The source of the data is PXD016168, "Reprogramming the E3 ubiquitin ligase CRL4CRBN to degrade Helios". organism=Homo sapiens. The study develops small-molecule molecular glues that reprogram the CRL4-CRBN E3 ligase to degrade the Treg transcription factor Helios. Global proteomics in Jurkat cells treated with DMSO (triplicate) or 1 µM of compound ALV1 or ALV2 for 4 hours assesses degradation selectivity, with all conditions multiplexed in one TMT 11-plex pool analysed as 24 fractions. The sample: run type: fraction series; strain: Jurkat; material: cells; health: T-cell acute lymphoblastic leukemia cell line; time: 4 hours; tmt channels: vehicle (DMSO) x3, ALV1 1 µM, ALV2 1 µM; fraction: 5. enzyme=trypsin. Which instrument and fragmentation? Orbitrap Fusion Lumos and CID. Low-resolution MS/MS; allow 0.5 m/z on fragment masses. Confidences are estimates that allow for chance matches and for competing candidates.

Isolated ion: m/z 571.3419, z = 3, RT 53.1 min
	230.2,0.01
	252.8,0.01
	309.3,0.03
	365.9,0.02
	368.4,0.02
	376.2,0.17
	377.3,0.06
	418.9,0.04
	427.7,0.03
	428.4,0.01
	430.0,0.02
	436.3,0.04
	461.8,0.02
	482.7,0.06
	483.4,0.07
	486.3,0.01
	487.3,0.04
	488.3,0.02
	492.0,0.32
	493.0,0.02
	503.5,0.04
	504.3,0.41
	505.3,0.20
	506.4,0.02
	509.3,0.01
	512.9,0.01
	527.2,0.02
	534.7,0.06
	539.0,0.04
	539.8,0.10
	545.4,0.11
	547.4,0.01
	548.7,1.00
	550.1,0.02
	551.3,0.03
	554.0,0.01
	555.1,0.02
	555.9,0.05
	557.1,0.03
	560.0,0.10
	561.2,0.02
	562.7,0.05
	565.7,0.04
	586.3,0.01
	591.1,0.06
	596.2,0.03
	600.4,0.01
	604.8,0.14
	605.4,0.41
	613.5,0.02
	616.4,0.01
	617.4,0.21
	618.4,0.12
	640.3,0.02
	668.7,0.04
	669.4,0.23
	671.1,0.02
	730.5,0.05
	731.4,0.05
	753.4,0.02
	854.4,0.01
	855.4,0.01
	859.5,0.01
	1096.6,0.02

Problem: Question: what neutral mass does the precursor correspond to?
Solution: Taking the proton mass 1.00728 off the m/z and then multiplying by 3 gives 1711.004 Da.

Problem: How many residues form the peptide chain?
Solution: Number of residues: 11.

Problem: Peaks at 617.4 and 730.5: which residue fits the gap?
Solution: For a gap of 113.1, the match is leucine or isoleucine (L/I), with residue mass 113.1.

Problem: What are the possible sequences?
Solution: [TMT6plex]-DHVTATQLIQK[TMT6plex] (prob. 0.99)

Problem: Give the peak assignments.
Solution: {"309.3": "y3^2+", "376.2": "y1", "418.9": "b6-H2O^2+", "427.7": "b6^2+", "487.3": "y2-NH3", "488.3": "y2-NH3 isotope", "492.0": "b7^2+", "504.3": "y2", "548.7": "b8^2+", "604.8": "b9^2+", "617.4": "y3", "730.5": "y4", "753.4": "b5", "854.4": "b6"}